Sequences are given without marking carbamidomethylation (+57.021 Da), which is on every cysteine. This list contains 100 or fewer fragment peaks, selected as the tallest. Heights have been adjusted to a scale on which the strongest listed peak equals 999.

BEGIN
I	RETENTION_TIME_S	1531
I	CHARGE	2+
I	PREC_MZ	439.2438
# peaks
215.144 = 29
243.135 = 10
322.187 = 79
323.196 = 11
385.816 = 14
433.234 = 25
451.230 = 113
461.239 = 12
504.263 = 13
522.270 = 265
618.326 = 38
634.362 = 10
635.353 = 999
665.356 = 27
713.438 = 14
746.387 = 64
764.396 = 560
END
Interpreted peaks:
- 322.187: y2+
- 451.230: y3+
- 522.270: y4+
- 635.353: y5+
- 764.396: y6+
- 243.135: b2+
- 618.326: y5-NH3+
- 746.387: y6-H2O+
- 461.239: int LAQ[+0.9840]F
Best hit: LELAQ[+0.9840]FR (0.99)
Modifications: deamidation on Q5 | Share of listed intensity explained: 94% | Backbone bonds with an ion: 5 of 6 | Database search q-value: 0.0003 | From protein: ATP synthase subunit alpha (atp1, A0A222AK68)

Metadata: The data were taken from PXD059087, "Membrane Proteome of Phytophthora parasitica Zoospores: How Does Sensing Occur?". The sample is from Phytophthora nicotianae. Sample details: material: zoospore flagella membrane fraction; time: zoospore stage; medium: V8 liquid medium, then 2% water agar for 7 days, zoospores released in water; extract: membrane-enriched (Mem-PER), SDS-PAGE gel band in-gel tryptic digest. Digestion: trypsin. MS/MS acquired on timsTOF Pro.